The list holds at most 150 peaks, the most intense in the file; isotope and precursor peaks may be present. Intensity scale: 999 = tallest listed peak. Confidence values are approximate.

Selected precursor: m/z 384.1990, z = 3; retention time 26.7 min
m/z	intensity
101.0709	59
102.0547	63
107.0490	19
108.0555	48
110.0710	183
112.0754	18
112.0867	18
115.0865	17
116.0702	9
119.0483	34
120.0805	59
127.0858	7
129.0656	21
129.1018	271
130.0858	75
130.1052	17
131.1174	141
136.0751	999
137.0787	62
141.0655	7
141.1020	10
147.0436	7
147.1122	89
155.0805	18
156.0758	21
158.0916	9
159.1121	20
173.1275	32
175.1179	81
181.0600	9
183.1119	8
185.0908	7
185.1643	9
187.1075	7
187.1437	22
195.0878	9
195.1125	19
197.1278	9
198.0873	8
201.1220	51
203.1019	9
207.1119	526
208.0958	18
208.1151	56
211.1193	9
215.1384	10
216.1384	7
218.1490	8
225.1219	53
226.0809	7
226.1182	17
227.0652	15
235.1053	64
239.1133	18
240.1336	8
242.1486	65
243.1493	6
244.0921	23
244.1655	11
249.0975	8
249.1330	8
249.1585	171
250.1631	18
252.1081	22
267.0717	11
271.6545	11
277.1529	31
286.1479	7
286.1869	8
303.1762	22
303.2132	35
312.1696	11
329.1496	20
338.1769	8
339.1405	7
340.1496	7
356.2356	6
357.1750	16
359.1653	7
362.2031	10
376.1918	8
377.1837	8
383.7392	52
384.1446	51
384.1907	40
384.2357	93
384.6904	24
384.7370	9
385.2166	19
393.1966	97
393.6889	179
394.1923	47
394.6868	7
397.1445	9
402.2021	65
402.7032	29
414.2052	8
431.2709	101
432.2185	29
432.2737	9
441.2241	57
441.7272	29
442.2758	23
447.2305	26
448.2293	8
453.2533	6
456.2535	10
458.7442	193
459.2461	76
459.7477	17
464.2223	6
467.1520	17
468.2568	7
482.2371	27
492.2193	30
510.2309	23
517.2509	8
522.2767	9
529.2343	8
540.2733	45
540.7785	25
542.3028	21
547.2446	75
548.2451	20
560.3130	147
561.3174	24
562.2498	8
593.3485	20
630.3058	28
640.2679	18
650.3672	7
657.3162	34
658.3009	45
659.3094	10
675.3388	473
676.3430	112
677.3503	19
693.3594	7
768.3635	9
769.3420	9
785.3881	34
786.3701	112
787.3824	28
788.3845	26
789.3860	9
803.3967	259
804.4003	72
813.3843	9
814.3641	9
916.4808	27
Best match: AYLQDEQRK
Match confidence: 99%
Lower-ranked matches: none
PTMs: none; Formula: C49H79N15O17; Monoisotopic mass: 1149.5778 Da; Mass error: -2.3 ppm; Share of listed intensity explained: 68%; Bond coverage: 8 of 8; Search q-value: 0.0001; Species: Vibrio cholerae; Measured neutral mass: 1149.575 Da; Residues whose order the peaks leave open: none
Interpreted peaks:
101.07: imm. Q
102.05: imm. E
112.09: imm. R-NH3
129.10: y1-H2O+
130.09: y1-NH3+
130.11: y1-H2O+ isotope
136.08: imm. Y
137.08: imm. Y isotope
147.11: y1+
207.11: a2+
208.12: a2+ isotope
216.14: y3++
235.11: b2+
242.15: internal-LQ
243.15: internal-LQ isotope
244.09: internal-QD
249.16: internal-YL-CO
250.16: internal-YL-CO isotope
271.65: y4-H2O++
277.15: internal-YL
286.19: y2-NH3+
303.21: y2+
338.18: y5++
357.18: internal-LQD
393.20: y6-H2O++
393.69: y6-NH3++
394.19: y6-NH3++ isotope
402.20: y6++
402.70: y6++ isotope
414.21: internal-EQR
431.27: y3+
432.27: y3+ isotope
458.74: y7++
459.25: y7++ isotope
459.75: y7++ 2nd isotope
529.23: internal-DEQR
540.27: y8++
540.78: y8++ isotope
542.30: y4-H2O+
560.31: y4+
561.32: y4+ isotope
675.34: y5+
676.34: y5+ isotope
677.35: y5+ 2nd isotope
785.39: y6-H2O+
786.37: y6-NH3+
803.40: y6+
804.40: y6+ isotope
916.48: y7+

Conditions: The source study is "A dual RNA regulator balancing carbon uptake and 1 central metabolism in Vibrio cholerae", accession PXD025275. The specimen is from Vibrio cholerae O1 biovar El Tor str. N16961. Co-immunoprecipitation proteomics to identify proteins binding the small protein VcdP in Vibrio cholerae. Wild-type cells carrying an empty vector control or a SPA-tagged VcdP over-expression plasmid were pulled down with anti-FLAG antibody, in three replicates each. Sample conditions: material: cell lysate immunoprecipitate; genotype: wild type with SPA-tagged vcdP over-expression plasmid; treatment: anti-FLAG pull-down; medium: LB; time: mid-log phase. Digested with trypsin. Precursors were fragmented using HCD; instrument: Q Exactive Plus.